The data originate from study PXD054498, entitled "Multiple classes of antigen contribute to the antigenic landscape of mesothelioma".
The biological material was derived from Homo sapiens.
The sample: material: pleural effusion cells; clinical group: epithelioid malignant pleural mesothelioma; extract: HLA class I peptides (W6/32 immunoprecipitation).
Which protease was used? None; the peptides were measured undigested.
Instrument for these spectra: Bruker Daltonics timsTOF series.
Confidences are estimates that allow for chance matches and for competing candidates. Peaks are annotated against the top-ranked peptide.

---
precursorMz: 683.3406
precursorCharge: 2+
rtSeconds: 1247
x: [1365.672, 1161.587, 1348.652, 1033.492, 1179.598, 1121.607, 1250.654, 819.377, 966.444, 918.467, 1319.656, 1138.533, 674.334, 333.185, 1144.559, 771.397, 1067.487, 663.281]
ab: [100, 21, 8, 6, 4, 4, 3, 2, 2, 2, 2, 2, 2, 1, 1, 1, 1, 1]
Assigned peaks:
ion	m/z
prec	1365.672
b9	1161.587
b8	1033.492
y8	1121.607
y9	1250.654
b7	918.467
prec-H2O(2+)	674.334
b9-NH3	1144.559
b6	771.397
Candidate: DEIERKFDKW (prob. 99%)
Calculated mass: 1364.6725 Da; Error: -4.3 ppm; Intensity explained: 85%; Cleavages seen: 6 of 9; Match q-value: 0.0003; Neutral mass: 1364.667 Da